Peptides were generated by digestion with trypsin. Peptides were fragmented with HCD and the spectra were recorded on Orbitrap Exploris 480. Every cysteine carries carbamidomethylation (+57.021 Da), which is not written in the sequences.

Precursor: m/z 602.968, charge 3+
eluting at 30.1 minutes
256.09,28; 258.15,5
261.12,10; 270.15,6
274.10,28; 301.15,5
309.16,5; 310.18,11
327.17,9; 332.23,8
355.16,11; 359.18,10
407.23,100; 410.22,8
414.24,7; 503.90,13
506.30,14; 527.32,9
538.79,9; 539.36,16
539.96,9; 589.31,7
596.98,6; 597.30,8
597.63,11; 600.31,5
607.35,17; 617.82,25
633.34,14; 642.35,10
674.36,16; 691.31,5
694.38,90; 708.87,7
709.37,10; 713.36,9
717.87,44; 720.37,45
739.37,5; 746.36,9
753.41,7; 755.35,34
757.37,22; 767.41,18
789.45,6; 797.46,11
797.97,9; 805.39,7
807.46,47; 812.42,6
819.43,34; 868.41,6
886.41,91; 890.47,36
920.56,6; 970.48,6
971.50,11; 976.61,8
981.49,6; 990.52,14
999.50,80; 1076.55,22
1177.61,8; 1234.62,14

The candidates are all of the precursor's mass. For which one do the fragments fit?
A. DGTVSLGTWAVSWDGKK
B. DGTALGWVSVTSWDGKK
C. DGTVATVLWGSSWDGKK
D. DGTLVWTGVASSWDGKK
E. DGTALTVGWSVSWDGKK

Option A: DGTVSLGTWAVSWDGKK.

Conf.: fairly confident
Peak assignments:
y3 +GKK	332.23
y5 +WD	633.34
y6 +S	720.37
y7 +V	819.43
y7^2+	410.22
y8 +A	890.47
y9 +W	1076.55
y9^2+	538.79
y10 +T	1177.61
y10^2+	589.31
y11 +G	1234.62
y11^2+	617.82
y12^2+ +L	674.36
y13^2+ +S	717.87
y14^2+ +V	767.41
b3 +DGT	274.10
y13-H2O^2+	708.87
y13-NH3^2+	709.37
b3-H2O	256.09
b4-H2O	355.16
b8-H2O	713.36
b10-H2O	970.48
precursor-H2O^3+	596.98
precursor-NH3^3+	597.30
int GTV	258.15
Apparently also in the isolation window: KGDILDDELLSTVPYK/3 at m/z 602.66, with b3 301.15, y2 310.18, y3 407.23, y4 506.30, b5 527.32, y5 607.35, b6 642.35, y6 694.38, b7 757.37, y7 807.46, b8 886.41, b9 999.50